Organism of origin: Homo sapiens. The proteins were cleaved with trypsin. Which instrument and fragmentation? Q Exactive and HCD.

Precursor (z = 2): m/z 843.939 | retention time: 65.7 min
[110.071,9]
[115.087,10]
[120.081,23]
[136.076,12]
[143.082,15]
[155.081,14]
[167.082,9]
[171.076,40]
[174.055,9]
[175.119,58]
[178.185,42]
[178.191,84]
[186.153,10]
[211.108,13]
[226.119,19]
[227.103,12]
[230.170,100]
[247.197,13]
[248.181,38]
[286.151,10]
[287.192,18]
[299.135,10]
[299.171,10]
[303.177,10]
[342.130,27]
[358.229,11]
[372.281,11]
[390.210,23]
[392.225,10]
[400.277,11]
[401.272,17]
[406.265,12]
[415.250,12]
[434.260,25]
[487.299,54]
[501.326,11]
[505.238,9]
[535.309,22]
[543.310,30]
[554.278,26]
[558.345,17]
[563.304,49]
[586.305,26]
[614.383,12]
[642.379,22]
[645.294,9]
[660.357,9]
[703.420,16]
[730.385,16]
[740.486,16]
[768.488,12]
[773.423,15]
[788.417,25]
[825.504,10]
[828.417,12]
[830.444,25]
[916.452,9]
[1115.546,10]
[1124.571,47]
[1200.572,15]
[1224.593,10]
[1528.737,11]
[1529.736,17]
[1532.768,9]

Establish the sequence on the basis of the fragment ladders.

A neutral mass of 1685.863 Da follows from the precursor at m/z 843.939 with charge 2+.

y series (read from the C-terminus; start 19.018, water plus a proton):
y1 175.119: +156.101 = R
y2 303.177: +128.058 = Q
y4 487.299: +184.122 = a gap consistent with A + L/I
y ion 828.417: +341.118 = a gap (residues unknown)
y ion 1124.571: +296.154 = a gap (residues unknown)
How far from the last y ion to MH+? 562.30 = a gap consistent with F + W, after taking off the terminal +229.16

b series read N-terminus first; origin at a proton (1.007):
b1 287.192: +286.185 = G with the terminal +229.16
b2 434.260: +147.068 = F
b3 563.304: +129.044 = E
b4 660.357: +97.053 = P
b5 788.417: +128.060 = Q
b ion 1200.572: +412.155 = a gap (residues unknown)

From b 788.417, y 828.417 and the neutral mass: 71.04 = A

Sequence with mass gaps: [+229.1629]-GFEPQA[341.118][184.122]QR.

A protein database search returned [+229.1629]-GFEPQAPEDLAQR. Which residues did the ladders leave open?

PED accounts for the 341.118 gap (calc. 341.122).
LA accounts for the 184.122 gap (calc. 184.121).
The whole peptide comes to 1685.858 Da, against 1685.863 measured.

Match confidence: high
Assigned peaks: 120.08 is imm F | 175.12 is y1 | 230.17 is whole tag | 286.15 is y2-NH3 | 287.19 is b1 | 303.18 is y2 | 342.13 is int(PED) | 406.27 is a2 | 434.26 is b2 | 487.30 is y4 | 535.31 is a3 | 554.28 is y10-NH3(2+) | 563.30 is b3 | 660.36 is b4 | 788.42 is b5 | 828.42 is y7 | 1124.57 is y10 | 1200.57 is b9